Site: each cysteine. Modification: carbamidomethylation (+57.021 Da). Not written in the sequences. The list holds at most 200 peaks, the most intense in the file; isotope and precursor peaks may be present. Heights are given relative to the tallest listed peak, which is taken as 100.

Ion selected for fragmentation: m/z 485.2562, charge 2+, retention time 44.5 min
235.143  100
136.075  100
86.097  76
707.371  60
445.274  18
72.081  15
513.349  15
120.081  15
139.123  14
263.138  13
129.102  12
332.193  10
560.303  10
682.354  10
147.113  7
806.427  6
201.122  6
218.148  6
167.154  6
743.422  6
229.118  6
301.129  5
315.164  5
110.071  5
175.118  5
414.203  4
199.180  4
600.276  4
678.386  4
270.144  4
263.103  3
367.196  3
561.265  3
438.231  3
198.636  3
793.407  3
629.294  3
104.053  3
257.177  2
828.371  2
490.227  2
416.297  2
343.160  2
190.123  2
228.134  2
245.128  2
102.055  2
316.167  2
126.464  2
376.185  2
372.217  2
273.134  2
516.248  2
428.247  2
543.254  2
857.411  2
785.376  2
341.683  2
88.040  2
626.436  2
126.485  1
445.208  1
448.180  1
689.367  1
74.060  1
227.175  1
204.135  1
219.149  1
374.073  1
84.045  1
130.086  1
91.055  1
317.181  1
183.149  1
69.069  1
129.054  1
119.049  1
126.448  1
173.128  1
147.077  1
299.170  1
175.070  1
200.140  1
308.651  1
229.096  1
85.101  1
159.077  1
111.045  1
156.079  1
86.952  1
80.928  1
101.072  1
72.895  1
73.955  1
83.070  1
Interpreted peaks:
m/z 72.08: V immonium
m/z 86.10: L/I immonium
m/z 88.04: D immonium
m/z 120.08: F immonium
m/z 129.10: y1-H2O
m/z 130.09: y1-NH3
m/z 136.08: Y immonium
m/z 147.11: y1
m/z 200.14: y2-H2O
m/z 201.12: y2-NH3
m/z 218.15: y2
m/z 219.15: y2 iso1
m/z 228.13: LN internal
m/z 229.12: DL internal
m/z 235.14: a2
m/z 245.13: b2-H2O
m/z 263.10: FD internal
m/z 263.14: b2
m/z 299.17: LNA internal
m/z 315.16: y3-NH3
m/z 316.17: y3-NH3 iso1
m/z 332.19: y3
m/z 343.16: DLN internal
m/z 376.19: FDL internal
m/z 428.25: y4-NH3
m/z 445.27: y4
m/z 490.23: FDLN internal
m/z 560.30: y5
m/z 689.37: y6-H2O
m/z 707.37: y6
m/z 806.43: y7
Suggested sequence: YVFDLNAK
Match confidence: firm
Lower-ranked matches: none found
Modified residues: none
Intensity explained: 75%
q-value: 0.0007
Protein match: Putative tetrahydroxynaphthalene reductase (teh, A7DWM4)
Organism: Sordaria macrospora
Measured neutral mass: 968.498 Da
Termini: one end was not made by the enzyme
Order taken from the database: none

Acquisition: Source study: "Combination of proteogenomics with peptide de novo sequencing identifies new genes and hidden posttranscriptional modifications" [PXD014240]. Species: Sordaria macrospora. Experimental condition: strain: R19027 (wild type); genotype: wild type; genome: PRJNA391581; material: mycelium; time: 7 days; medium: BMM liquid medium; method: trypsin digestion, pH 8. Peptides were generated by digestion with trypsin.